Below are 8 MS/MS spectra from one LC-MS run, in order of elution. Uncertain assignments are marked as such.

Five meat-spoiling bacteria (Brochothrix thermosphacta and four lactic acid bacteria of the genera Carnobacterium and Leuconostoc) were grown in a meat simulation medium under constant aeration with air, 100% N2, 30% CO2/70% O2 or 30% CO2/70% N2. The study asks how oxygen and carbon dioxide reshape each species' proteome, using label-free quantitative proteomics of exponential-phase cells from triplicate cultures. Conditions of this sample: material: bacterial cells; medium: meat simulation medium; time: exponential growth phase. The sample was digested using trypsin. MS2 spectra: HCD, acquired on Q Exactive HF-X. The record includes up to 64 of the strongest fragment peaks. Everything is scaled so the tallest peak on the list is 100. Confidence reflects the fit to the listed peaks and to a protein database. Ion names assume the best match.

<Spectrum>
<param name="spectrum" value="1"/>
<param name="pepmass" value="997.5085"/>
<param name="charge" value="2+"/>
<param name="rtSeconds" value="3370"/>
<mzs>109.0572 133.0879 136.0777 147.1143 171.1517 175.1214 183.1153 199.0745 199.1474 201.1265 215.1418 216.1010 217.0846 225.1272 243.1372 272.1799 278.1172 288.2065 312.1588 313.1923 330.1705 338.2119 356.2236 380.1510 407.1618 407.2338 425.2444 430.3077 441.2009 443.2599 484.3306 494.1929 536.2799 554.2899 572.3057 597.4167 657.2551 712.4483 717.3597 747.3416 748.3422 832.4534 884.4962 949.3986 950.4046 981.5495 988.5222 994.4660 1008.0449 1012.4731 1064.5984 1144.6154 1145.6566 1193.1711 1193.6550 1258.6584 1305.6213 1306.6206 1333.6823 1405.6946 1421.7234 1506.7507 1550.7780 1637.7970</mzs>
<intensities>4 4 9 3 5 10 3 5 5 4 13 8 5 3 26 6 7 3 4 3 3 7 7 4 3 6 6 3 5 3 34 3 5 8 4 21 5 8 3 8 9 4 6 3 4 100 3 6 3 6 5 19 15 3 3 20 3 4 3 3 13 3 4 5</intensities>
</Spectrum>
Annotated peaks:
175.1214 y1 +R
288.2065 y2 +I
484.3306 y4 +PV
597.4167 y5 +I
712.4483 y6 +D
884.4962 y8 +GD
981.5495 y9 +P
1144.6154 y10 +Y
1258.6584 y11 +N
1421.7234 y12 +Y
1550.7780 y13 +E
1637.7970 y14 +S
243.1372 b2 +EL
356.2236 b3 +L
443.2599 b4 +S
572.3057 b5 +E
1012.4731 b8 +YNY
225.1272 b2-H2O
338.2119 b3-H2O
425.2444 b4-H2O
554.2899 b5-H2O
717.3597 b6-H2O
994.4660 b8-H2O
215.1418 a2
183.1153 int(LS-H2O)
199.0745 int(SE-H2O)
201.1265 int(LS)
217.0846 int(SE)
278.1172 int(YN)
312.1588 int(LSE-H2O)
330.1705 int(LSE)
380.1510 int(SEY)
407.1618 int(EYN)
441.2009 int(DDIP)
494.1929 int(SEYN)
136.0777 immonium Y
Top hit: ELLSEYNYPGDDIPVIR selected as M+1
Certainty: 0.99
Matched intensity: 75%
Cleavages seen: 13 of 16
From protein: Elongation factor Tu (tuf, A0AAW9K4R7)
Stretches of unproven order: E1-L2, G10-D11, P14-V15

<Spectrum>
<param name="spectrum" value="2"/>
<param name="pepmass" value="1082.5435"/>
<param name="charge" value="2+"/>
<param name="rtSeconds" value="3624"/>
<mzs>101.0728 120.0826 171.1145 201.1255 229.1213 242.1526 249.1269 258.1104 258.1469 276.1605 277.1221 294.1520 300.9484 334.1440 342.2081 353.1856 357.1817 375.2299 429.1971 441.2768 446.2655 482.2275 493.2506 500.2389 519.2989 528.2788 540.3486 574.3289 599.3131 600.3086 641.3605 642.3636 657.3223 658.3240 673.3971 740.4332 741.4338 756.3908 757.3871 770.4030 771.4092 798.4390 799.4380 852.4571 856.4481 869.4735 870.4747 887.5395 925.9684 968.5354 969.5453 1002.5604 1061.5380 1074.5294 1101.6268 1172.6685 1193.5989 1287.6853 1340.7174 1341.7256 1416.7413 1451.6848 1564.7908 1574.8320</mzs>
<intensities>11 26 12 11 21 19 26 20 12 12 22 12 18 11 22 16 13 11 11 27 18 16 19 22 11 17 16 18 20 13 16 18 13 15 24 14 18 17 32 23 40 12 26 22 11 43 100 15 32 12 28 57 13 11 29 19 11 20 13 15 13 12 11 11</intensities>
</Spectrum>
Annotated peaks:
294.1520 y2 +M(+15.99)K
493.2506 y4 +AQ
500.2389 b4
599.3131 b5 +V
277.1221 y2-NH3
353.1856 b3-H2O
482.2275 b4-H2O
Top hit: EIQEVIEESLEQELAQM(+15.99)K selected as M+2
Certainty: 0.25
Also possible: LKNGDIVEVM(+15.99)TSPNSFGPSR, probability 0.10; EIQEVIEESLEQ(+0.98)ELAQM(+15.99)K selected as M+1, probability 0.05; anything else, probability 0.60

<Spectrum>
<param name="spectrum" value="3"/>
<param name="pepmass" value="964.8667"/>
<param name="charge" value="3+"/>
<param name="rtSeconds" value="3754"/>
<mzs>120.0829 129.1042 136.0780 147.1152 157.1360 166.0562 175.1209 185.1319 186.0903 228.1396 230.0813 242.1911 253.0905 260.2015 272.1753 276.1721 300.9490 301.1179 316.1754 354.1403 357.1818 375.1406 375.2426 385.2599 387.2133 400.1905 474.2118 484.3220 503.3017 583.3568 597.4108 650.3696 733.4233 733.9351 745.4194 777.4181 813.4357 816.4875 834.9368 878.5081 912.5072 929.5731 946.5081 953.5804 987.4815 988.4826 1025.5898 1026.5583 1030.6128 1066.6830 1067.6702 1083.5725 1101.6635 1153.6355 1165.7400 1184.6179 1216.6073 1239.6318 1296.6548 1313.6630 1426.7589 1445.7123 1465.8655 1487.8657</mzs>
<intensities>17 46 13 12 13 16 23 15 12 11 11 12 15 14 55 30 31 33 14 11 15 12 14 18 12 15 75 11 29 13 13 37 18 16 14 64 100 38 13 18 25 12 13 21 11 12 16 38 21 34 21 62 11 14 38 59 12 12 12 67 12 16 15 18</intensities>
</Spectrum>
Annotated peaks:
175.1209 y1 +R
276.1721 y2 +T
375.2426 y3 +V
503.3017 y4 +Q
650.3696 y5 +F
813.4357 y6 +Y
912.5072 y7 +V
1083.5725 y9 +GN
1184.6179 y10 +T
1313.6630 y11 +E
1426.7589 y12 +I
1026.5583 y18++
242.1911 b2 +LK
484.3220 b4 +EL
597.4108 b5 +L
953.5804 b8 +NEL
1066.6830 b9 +L
1165.7400 b10 +V
1465.8655 b13 +AND
733.4233 b13++
1296.6548 y11-NH3
186.0903 int(AN)
228.1396 int(LN)
230.0813 int(ND)
301.1179 int(AND)
357.1818 int(LNE)
400.1905 int(VAND)
120.0829 immonium F
136.0780 immonium Y
Top hit: LKELLNELLVANDIETGNVYFQVTR selected as M+1
Certainty: 0.98
Matched intensity: 52%
Cleavages seen: 18 of 24
From protein: D-alanine aminotransferase (dat, A0AAW9K5R7)
Stretches of unproven order: L1-K2, E3-L4, N6-E7, A11-D13, G17-N18

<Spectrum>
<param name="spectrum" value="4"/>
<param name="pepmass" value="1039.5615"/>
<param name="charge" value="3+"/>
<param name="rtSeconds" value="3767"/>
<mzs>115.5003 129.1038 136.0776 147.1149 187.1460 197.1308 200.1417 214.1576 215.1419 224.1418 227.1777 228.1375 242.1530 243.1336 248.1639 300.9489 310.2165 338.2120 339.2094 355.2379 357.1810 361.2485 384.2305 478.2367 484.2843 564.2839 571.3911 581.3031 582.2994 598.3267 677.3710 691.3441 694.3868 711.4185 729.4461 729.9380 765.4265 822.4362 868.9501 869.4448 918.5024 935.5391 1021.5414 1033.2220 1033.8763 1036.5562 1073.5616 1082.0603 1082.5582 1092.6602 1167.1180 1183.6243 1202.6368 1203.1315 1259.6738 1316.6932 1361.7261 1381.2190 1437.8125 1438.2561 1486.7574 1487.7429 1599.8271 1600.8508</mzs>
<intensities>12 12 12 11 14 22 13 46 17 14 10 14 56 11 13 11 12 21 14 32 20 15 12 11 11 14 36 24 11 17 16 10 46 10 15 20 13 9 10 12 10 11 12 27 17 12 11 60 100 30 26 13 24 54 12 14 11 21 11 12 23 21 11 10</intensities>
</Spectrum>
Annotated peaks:
147.1149 y1 +K
248.1639 y2 +T
361.2485 y3 +L
571.3911 y5 +PL
1036.5562 y9
1183.6243 y10 +F
1486.7574 y13 +SSE
1599.8271 y14 +L
868.9501 y15++ +H
1082.0603 y19++
1167.1180 y21++ +GI
1202.6368 y22++ +A
242.1530 b2 +QL
355.2379 b3 +I
484.2843 b4 +E
598.3267 b5 +N
711.4185 b6 +L
129.1038 y1-H2O
691.3441 y12-H2O++
1073.5616 y19-NH3++
224.1418 b2-H2O
338.2120 b3-NH3
581.3031 b5-NH3
694.3868 b6-NH3
765.4265 b7-NH3
822.4362 b8-NH3
935.5391 b9-NH3
214.1576 a2
1033.2220 prec-NH3+++
187.1460 int(LT-CO)
197.1308 int(LT-H2O)
200.1417 int(NL-CO)
215.1419 int(LT)
227.1777 int(LI)
228.1375 int(NL)
339.2094 int(AGIP)
357.1810 int(IEN)
564.2839 int(PTEVH)
677.3710 int(PTEVHL)
136.0776 immonium Y
869.4448 y15++ 13C
1082.5582 y19++ 13C
1203.1315 y22++ 13C
Top hit: QLIENLAGIPTEVHLSSEFGYNMPLLTK selected as M+2
Certainty: 0.98
Matched intensity: 76%
Cleavages seen: 16 of 27
From protein: Glutamine--fructose-6-phosphate aminotransferase [isomerizing] (glmS, A0AAW9JYT9)
Stretches of unproven order: Q1-L2, G8-I9, P10-V13, S16-E18, G20-M23, P24-L25

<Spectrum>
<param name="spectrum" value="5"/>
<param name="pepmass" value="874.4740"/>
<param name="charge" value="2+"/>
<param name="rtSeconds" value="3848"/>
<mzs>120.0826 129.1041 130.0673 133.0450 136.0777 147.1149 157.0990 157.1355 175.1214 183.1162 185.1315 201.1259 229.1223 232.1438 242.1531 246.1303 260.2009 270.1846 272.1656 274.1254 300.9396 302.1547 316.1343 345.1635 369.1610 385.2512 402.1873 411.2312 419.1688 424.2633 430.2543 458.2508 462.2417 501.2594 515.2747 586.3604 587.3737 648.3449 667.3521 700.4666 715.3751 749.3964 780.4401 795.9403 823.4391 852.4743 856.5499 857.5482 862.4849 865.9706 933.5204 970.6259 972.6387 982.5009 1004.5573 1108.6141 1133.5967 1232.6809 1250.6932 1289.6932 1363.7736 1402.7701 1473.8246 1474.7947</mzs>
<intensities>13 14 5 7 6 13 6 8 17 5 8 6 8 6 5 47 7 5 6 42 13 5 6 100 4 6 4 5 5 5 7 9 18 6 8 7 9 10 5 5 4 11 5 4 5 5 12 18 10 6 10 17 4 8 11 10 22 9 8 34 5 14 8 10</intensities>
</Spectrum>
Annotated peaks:
147.1149 y1 +K
462.2417 y3 +WE
648.3449 y5 +SV
749.3964 y6 +T
862.4849 y7 +L
933.5204 y8 +A
1004.5573 y9 +A
1133.5967 y10 +E
1232.6809 y11 +V
1289.6932 y12 +G
1402.7701 y13 +L
1473.8246 y14 +A
274.1254 b2 +C(+57.02)L
345.1635 b3 +A
458.2508 b4 +L
515.2747 b5 +G
129.1041 y1-H2O
133.0450 a1
246.1303 a2
430.2543 a4
157.0990 int(GV)
157.1355 int(LA-CO)
185.1315 int(LA)
201.1259 int(VE-CO)
229.1223 int(VE)
242.1531 int(ALG)
270.1846 int(LGV)
316.1343 int(WE)
Top hit: C(+57.02)LALGVEAALTSVWEK selected as M+1
Certainty: 0.99
Matched intensity: 63%
Cleavages seen: 12 of 15
From protein: Formate--tetrahydrofolate ligase (fhs, A0AAW9K735)
Stretches of unproven order: C1-L2, S12-V13, W14-E15

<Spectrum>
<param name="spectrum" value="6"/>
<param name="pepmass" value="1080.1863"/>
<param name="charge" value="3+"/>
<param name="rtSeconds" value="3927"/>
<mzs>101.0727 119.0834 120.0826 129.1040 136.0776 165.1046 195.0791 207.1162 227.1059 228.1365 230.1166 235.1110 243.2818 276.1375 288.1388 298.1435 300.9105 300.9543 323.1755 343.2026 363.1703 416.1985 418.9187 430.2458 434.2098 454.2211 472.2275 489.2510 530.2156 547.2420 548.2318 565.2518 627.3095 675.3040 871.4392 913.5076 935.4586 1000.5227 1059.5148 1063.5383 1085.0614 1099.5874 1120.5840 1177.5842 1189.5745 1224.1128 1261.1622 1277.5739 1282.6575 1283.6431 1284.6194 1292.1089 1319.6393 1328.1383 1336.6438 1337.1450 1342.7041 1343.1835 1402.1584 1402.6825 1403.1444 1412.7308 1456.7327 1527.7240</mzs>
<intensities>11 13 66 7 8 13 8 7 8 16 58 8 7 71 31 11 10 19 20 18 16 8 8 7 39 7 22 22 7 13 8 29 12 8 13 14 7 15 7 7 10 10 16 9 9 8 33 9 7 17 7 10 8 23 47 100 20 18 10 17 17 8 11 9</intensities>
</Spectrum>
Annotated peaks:
547.2420 y5
675.3040 y6 +Q
1277.5739 y11
1527.7240 y13 +HL
1336.6438 y23++
1402.1584 y24++ +M
434.2098 b4
565.2518 b5 +M
1224.1128 b21++
530.2156 y5-NH3
1328.1383 y23-NH3++
288.1388 b3-H2O
416.1985 b4-H2O
548.2318 b5-NH3
1337.1450 b23-NH3++
298.1435 int(PEA)
363.1703 int(SFQ)
627.3095 int(PEATLD)
101.0727 immonium Q
120.0826 immonium F
136.0776 immonium Y
Top hit: ASFQMPEATLDEIYIHLTKEEDQLNDDA selected as M+2
Certainty: 0.90
Matched intensity: 43%
Cleavages seen: 7 of 27
From protein: ABC transporter ATP-binding protein (RAK27_15620, A0AAW9K777)
Stretches of unproven order: A1-Q4, P6-I15, H16-L17, T18-E21, L24-A28

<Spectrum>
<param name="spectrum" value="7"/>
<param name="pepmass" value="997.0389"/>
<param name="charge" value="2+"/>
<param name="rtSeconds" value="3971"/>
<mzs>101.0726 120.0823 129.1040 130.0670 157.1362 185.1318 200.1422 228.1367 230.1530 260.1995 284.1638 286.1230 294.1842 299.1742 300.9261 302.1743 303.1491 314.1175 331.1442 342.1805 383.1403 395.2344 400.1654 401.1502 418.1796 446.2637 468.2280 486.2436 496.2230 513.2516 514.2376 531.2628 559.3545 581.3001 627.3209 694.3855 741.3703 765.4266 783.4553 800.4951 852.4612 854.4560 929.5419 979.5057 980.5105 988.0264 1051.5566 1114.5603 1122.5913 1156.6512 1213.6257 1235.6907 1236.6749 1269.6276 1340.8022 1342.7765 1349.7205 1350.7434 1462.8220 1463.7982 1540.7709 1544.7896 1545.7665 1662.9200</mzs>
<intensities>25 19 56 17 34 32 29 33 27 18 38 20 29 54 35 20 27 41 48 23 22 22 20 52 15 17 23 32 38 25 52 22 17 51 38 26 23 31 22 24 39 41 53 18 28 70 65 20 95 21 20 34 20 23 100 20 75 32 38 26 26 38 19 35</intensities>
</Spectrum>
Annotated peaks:
294.1842 y2 +KF
395.2344 y3 +T
581.3001 y5 +GE
694.3855 y6 +L
765.4266 y7 +A
852.4612 y8 +S
980.5105 y9 +Q
1051.5566 y10 +A
1122.5913 y11 +A
1235.6907 y12 +L
1349.7205 y13 +N
1462.8220 y14 +L
1662.9200 y16 +SL
331.1442 b2 +QW(+15.99)
418.1796 b3 +S
531.2628 b4 +L
314.1175 b2-NH3
400.1654 b3-H2O
401.1502 b3-NH3
513.2516 b4-H2O
514.2376 b4-NH3
627.3209 b5-NH3
741.3703 b6-NH3
854.4560 b7-NH3
101.0726 a1
303.1491 a2
988.0264 prec-H2O++
157.1362 int(LA-CO)
185.1318 int(LA)
200.1422 int(LN-CO)
228.1367 int(LN)
230.1530 int(TK)
299.1742 int(NLA)
120.0823 immonium F
Top hit: QW(+15.99)SLLNLAAQSALGETKF
Certainty: 0.70
Also possible: anything else, probability 0.30

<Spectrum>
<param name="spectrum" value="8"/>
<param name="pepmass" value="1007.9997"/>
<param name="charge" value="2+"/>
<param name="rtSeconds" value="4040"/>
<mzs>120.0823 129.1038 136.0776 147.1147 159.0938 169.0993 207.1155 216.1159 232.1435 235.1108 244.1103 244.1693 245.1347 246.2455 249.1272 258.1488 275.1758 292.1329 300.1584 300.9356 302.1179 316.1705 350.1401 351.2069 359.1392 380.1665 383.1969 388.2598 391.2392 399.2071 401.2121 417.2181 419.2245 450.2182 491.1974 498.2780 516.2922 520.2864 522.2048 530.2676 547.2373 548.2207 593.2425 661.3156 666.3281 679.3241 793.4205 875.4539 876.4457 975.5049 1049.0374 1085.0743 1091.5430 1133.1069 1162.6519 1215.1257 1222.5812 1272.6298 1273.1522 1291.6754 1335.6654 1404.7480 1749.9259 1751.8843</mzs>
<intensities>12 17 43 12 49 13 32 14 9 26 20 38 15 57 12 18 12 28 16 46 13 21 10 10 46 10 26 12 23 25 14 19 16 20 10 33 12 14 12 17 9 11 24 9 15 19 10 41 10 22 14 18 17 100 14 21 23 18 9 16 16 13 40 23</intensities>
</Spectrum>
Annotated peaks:
147.1147 y1 +K
244.1693 y2 +P
391.2392 y3 +F
520.2864 y4 +E
876.4457 y7 +ENI
1091.5430 y9 +NT
1222.5812 y10 +M
1335.6654 y11 +I
300.1584 b3 +DAI
401.2121 b4 +T
679.3241 b6 +FM
129.1038 y1-H2O
383.1969 b4-H2O
530.2676 b5-H2O
661.3156 b6-H2O
120.0823 immonium F
Top hit: DAITFMIMNTENIEFPK selected as M+1
Certainty: 0.99
Matched intensity: 21%
Cleavages seen: 10 of 16
From protein: DUF1801 domain-containing protein (RAK27_01085, A0AAW9JX18)
Stretches of unproven order: D1-I3, F5-M6, N9-T10, E11-I13